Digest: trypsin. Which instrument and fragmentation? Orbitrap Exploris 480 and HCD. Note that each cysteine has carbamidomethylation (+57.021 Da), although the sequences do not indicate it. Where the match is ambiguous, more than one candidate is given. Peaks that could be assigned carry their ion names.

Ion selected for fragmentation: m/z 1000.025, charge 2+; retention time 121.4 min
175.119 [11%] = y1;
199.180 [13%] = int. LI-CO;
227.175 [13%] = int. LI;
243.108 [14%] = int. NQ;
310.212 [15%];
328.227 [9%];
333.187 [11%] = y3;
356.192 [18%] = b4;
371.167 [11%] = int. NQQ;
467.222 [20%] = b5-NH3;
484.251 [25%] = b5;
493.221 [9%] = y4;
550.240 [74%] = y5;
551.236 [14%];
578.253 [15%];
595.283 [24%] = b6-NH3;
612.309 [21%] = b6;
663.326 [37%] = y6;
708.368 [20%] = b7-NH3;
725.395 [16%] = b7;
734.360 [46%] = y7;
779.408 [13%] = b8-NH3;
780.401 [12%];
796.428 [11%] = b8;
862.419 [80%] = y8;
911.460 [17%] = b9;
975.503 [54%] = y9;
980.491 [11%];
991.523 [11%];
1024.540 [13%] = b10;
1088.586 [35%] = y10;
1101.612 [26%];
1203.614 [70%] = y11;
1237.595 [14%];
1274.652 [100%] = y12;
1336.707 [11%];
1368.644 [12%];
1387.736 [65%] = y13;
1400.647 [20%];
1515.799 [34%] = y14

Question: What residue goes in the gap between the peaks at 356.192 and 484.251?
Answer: Spacing 128.059 -> glutamine (Q), residue mass 128.059.

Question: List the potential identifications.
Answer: LGANQQLADLIQALGCGTR (prob. 0.99)